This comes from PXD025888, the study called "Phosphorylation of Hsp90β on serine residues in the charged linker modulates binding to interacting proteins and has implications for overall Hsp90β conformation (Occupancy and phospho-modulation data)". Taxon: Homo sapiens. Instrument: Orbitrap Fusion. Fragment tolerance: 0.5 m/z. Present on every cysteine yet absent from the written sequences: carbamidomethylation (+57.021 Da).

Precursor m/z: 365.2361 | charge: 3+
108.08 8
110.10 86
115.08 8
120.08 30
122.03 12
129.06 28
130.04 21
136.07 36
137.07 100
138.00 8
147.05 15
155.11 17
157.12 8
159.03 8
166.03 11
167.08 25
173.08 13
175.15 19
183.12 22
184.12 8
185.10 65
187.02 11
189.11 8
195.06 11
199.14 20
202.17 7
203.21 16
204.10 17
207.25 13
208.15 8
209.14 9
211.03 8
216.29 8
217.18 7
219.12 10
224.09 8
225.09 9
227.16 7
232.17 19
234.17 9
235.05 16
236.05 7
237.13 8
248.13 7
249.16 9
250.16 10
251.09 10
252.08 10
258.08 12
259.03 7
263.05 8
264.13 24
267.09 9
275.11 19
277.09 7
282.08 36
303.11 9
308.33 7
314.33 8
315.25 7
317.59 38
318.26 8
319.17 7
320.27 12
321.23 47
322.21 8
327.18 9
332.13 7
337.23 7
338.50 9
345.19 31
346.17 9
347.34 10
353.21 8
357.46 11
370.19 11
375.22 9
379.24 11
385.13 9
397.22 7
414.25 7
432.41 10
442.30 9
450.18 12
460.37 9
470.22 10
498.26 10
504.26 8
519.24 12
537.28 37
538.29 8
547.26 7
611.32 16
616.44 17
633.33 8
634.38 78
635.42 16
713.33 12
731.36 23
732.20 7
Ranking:
  K[+8.0142]LLPPSEK[+8.0142]R[+10.0083] | confident, 99%
Calculated monoisotopic mass: 1092.6865 Da
Precursor mass error: -0.1 ppm
Intensity explained: 25%
Bond coverage: 7 of 8
Protein match: Heterogeneous nuclear ribonucleoprotein U-like protein 2 (HNRNPUL2, Q1KMD3)
Position in protein: 631-639
Organism: Homo sapiens
Measured neutral mass: 1092.686 Da
Order taken from the database: K1-L2
Annotation:
167.08	y1-H2O
185.10	y1
232.17	b2-H2O
250.16	b2
317.59	y5^2
321.23	y2
450.18	y3
460.37	b4
537.28	y4
538.29	y4+i
634.38	y5
635.42	y5+i
731.36	y6
732.20	y6+i